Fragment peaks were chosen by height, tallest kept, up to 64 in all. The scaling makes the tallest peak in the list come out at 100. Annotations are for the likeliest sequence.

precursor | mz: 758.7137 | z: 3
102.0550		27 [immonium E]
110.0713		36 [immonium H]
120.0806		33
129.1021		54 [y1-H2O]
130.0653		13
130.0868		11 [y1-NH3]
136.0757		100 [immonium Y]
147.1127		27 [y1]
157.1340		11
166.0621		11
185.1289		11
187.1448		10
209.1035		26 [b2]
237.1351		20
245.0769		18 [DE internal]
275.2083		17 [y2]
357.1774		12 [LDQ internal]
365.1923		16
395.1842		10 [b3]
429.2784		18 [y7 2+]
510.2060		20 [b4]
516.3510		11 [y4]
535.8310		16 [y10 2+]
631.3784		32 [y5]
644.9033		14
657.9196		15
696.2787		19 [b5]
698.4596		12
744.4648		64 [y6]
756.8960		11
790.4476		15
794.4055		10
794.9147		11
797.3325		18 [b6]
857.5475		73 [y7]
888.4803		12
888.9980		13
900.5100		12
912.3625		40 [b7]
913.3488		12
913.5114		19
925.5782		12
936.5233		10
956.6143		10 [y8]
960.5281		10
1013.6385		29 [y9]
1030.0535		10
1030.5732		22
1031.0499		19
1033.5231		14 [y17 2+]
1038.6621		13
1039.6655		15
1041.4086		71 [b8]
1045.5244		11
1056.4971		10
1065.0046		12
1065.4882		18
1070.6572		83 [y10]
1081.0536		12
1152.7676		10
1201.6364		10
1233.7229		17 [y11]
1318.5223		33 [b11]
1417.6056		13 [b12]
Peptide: HAWDWTDEYGGVILDQLKK
Confidence in the match: 99%
Alternative assignments: none close
Mods: none
Precursor mass error: +3.3 ppm
Share of listed intensity explained: 66%
Bonds covered: 16 of 18
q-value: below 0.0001
Source protein: Valine--tRNA ligase (valS, F0RAM1)
Species: Cellulophaga lytica
Order taken from the database: H1-A2, Q16-L17

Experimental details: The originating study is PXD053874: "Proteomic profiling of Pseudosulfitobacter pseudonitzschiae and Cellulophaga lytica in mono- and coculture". The study covers Cellulophaga lytica and Pseudosulfitobacter pseudonitzschiae. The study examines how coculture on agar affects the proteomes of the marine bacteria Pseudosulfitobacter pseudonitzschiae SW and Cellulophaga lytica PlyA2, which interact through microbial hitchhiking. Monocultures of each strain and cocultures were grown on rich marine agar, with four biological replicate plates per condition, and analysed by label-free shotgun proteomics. Sample conditions: material: cells from agar colonies; medium: RMAR agar (1.2% agar). Proteins were subjected to digestion with trypsin. Acquired on Orbitrap Exploris 480 with HCD.